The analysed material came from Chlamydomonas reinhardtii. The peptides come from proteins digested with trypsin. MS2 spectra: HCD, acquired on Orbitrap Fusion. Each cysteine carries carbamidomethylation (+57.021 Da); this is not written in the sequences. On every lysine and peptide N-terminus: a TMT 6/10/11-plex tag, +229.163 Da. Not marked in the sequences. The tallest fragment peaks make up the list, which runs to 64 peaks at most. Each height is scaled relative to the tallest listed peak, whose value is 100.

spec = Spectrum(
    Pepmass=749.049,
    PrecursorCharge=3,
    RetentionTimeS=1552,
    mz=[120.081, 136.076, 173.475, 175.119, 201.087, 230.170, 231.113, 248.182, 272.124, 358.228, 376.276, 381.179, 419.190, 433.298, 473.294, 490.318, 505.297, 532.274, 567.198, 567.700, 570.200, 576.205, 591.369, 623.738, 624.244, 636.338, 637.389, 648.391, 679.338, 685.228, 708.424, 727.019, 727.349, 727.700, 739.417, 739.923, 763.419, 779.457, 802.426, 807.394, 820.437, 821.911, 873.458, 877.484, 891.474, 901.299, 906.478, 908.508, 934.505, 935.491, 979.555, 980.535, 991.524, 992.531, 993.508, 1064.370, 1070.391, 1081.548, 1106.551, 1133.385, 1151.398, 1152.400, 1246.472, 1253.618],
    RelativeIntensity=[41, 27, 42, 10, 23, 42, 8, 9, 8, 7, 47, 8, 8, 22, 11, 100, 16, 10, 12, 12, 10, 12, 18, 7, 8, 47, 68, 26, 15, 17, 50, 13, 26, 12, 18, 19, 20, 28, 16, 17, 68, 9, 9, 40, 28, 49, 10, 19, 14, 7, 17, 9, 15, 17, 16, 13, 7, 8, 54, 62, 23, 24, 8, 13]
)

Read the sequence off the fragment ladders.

Precursor m/z 749.049 at 3+ works out to 2244.125 Da neutral mass.

In the y series, reading runs from the C-terminus and begins at water plus a proton (19.018):
y1 376.276: +357.258 = K(+229.16)
y2 433.298: +57.022 = G
y3 490.318: +57.020 = G
y4 591.369: +101.051 = T
y5 648.391: +57.022 = G
y6 763.419: +115.028 = maybe D
y7 820.437: +57.018 = G
y8 891.474: +71.037 = A
y9 992.531: +101.057 = T
Final y -> MH+: 1252.60 = an unresolved gap

b series, N-terminal end first, starting from the mass of a proton (1.007):
b1 358.228: +357.221 = Q with the terminal +229.16
b2 505.297: +147.069 = F
b3 636.338: +131.041 = M
b5 877.484: +241.146 = perhaps L/I + Q (order unknown)
b6 934.505: +57.021 = G
b7 991.524: +57.019 = G
b8 1106.551: +115.027 = D
b9 1253.618: +147.067 = F

The steps fix QFM[241.146 Da]GGDFTAG[115.028 Da]GTGGK, where a mass stands for residues that they leave open.

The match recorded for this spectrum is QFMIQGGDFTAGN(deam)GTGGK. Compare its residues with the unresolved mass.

241.146 Da is IQ, whose residues add up to 241.143.
115.028 Da is N(deam), whose residues add up to 115.027.
Calculated mass 2244.125 Da; observed 2244.125 Da.

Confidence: 99%
Peak labels: 120.081 (imm. F), 230.170 (tag ion), 358.228 (b1+), 376.276 (y1+), 433.298 (y2+), 473.294 (y3-NH3+), 490.318 (y3+), 505.297 (b2+), 591.369 (y4+), 636.338 (b3+), 648.391 (y5+), 763.419 (y6+), 802.426 (y7-H2O+), 820.437 (y7+), 873.458 (y8-H2O+), 877.484 (b5+), 891.474 (y8+), 934.505 (b6+), 991.524 (b7+), 992.531 (y9+), 1106.551 (b8+), 1253.618 (b9+)